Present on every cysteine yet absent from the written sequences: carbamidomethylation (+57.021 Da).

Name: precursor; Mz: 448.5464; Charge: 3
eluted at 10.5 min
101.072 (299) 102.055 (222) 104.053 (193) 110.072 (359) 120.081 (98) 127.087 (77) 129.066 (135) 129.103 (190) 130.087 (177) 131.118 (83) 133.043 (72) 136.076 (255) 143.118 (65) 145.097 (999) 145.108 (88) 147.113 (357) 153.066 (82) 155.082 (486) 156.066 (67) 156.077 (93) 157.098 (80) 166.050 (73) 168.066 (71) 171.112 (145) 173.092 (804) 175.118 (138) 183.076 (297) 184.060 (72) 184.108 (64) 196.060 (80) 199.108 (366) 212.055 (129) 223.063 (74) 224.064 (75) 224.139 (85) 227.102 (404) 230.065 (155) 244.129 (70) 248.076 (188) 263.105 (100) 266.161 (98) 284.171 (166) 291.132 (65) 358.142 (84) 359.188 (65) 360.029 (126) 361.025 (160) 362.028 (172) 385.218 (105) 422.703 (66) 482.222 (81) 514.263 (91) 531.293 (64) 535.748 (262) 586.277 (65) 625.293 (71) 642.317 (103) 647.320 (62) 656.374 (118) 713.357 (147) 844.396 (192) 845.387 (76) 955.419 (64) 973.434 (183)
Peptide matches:
1) TATPEMAQETHK: 0.99
Error: -1.0 ppm | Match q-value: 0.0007 | Order not shown by the fragments: T1-A2
Labelled peaks:
- 147.113: y1 +K
- 284.171: y2 +H
- 385.218: y3 +T
- 514.263: y4 +E
- 642.317: y5 +Q
- 713.357: y6 +A
- 844.396: y7 +M
- 422.703: y7^2+
- 973.434: y8 +E
- 535.748: y9^2+ +P
- 586.277: y10^2+ +T
- 173.092: b2 +TA
- 129.103: y1-H2O
- 130.087: y1-NH3
- 266.161: y2-H2O
- 184.108: y3-H2O^2+
- 625.293: y5-NH3
- 955.419: y8-H2O
- 155.082: b2-H2O
- 482.222: b5-H2O
- 145.097: a2
- 171.112: internal TP-CO
- 199.108: internal TP
- 227.102: internal PE
- 358.142: internal PEM
- 101.072: imm Q
- 102.055: imm E
- 104.053: imm M
- 110.072: imm H

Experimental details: The proteins were cleaved with trypsin. Acquisition: HCD on Q Exactive HF.